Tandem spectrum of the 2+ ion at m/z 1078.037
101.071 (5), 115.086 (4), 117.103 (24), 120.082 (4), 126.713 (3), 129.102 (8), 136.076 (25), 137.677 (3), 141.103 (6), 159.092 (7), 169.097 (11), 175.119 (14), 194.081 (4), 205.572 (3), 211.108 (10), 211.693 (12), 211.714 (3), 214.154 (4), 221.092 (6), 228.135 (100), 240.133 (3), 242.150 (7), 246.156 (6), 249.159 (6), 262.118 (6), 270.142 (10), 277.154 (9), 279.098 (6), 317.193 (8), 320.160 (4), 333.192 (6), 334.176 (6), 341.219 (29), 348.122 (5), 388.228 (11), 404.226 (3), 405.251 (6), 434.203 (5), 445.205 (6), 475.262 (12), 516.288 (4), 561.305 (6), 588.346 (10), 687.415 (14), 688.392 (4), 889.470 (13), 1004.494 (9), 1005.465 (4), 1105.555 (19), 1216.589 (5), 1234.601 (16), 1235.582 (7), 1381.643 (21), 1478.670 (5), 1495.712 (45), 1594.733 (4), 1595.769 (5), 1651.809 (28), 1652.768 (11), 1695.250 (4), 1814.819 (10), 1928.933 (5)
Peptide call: VQLYGVNFETDSDVLSAAAR
Certainty: almost certain, 99%
Modified residues: none
Monoisotopic mass: 2154.0593 Da
Bond coverage: 17 of 19
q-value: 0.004
Neutral mass: 2154.059 Da
Order not fixed by the main ion series: V1-Q2, S12-D13
Annotated peaks: y1 (175.119), y2 (246.156), y3 (317.193), y4 (388.228), y5 (475.262), y6 (588.346), y7 (687.415), y9 (889.470), y10 (1004.494), y11 (1105.555), y12 (1234.601), y13 (1381.643), y14 (1495.712), y16 (1651.809), y17 (1814.819), b2 (228.135), b3 (341.219), b5 (561.305), y12-H2O (1216.589), y14-NH3 (1478.670), b2-NH3 (211.108), internal-QL-CO (214.154), internal-YG (221.092), internal-QL (242.150), internal-LY-CO (249.159), internal-NF (262.118), internal-LY (277.154), internal-YGV (320.160), internal-LYG (334.176), internal-YGVN (434.203), imm. Q (101.071), imm. F (120.082), imm. Y (136.076)

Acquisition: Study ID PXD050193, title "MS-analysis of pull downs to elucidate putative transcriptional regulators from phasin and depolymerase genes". Sample species: Cupriavidus necator H16. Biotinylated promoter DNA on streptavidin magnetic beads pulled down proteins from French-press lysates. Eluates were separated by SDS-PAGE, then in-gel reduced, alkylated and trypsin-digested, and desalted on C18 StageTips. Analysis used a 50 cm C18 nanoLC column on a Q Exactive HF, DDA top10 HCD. Sample details: strain: Re2058/pCB113 (derived from H16); material: promoter pull-down eluate from crude protein extract; medium: mineral salts medium with canola oil and urea; treatment: promoter DNA pull-down. Proteins were cut into peptides with trypsin. The instrument used was Q Exactive HF. The peak lists were processed by MaxQuant, which moves fragments of known charge to their 1+ m/z.